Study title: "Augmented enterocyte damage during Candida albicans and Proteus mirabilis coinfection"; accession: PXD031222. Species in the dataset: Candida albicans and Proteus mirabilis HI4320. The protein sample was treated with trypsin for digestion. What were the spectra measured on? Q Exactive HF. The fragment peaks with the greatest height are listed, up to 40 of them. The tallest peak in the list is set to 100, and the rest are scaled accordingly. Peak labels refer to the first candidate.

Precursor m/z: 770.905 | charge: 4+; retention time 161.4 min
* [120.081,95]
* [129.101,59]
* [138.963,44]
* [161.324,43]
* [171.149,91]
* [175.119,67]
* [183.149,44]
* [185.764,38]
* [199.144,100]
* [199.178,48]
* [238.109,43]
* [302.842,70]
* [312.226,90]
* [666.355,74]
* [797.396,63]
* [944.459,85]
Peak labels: y1 +R 175.12, y5 666.36, y6 +M 797.40, y7 +F 944.46, b2 +VV 199.14, b3 +L 312.23, a2 171.15, imm. F 120.08
Best match: VVLIQLDSVTDGKPTAEQLEFMTNLYR
Est. probability: 60%